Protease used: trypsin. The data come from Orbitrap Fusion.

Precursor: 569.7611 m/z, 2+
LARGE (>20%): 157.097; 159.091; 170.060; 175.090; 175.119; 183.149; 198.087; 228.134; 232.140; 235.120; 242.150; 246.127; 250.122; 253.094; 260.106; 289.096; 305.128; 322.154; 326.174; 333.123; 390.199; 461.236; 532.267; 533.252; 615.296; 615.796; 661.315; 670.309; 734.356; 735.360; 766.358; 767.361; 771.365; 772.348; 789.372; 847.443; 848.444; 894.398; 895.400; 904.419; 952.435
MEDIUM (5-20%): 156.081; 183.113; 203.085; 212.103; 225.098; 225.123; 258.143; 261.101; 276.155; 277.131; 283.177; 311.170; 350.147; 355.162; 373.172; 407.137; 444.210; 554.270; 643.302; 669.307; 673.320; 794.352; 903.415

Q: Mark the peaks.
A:
mz,ion
159.09,imm W
322.15,a2
772.35,y7-NH3
532.27,y5
789.37,y7
952.44,y8
661.32,y6
461.24,y4
390.20,y3
771.37,y7-H2O
258.14,y2-H2O
350.15,b2
643.30,y6-H2O
373.17,y3-NH3
276.16,y2
444.21,y4-NH3

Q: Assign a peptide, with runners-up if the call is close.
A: WYQEAANEK
Confidence: 99%
Other contenders: none

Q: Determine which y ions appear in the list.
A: y2, y3, y4, y5, y6, y7 and y8.

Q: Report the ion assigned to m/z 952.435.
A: The ion at m/z 952.435 is y8, corresponding to the last 8 residues (YQEAANEK), charge 1+.

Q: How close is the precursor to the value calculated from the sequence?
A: The m/z should be 569.7618 in theory, so the error is -1.3 ppm.

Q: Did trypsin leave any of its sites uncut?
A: No missed cleavages.